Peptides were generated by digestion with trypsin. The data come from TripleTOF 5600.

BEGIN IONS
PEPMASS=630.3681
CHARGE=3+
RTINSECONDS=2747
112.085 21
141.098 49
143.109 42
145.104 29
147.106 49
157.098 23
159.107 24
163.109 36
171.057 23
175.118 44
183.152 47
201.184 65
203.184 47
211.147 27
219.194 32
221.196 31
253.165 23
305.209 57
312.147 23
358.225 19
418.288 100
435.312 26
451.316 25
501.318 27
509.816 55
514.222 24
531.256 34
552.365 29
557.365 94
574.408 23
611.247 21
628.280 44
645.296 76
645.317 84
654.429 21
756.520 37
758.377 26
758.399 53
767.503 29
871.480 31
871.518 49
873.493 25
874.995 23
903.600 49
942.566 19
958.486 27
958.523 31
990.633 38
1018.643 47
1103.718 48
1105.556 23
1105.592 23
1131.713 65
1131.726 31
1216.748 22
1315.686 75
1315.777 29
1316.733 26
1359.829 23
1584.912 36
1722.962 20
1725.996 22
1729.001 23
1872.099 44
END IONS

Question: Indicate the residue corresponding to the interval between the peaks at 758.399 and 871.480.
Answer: The residue matching the gap of 113.081 is leucine or isoleucine (L/I), residue mass 113.084.

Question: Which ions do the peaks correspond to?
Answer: y1 +R 175.118, y4 +QNN 531.256, y5 +N 645.317, y6 +L 758.399, y7 +L 871.480, y8 +S 958.523, y9 +F 1105.592, y11 +PL 1315.686, b1 +(itraq8)-L 418.288, b2 +R 574.408, b6 1018.643, b6^2+ 509.816, b7 +L 1131.713, y5-17 628.280, b2-17 557.365, b3-17 654.429, b4-17 767.503, b6-17^2+ 501.318

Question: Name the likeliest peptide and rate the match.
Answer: (itraq8)-LRPLFSLLNQNNR
Match confidence: high

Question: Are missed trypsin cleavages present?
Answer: No site was missed.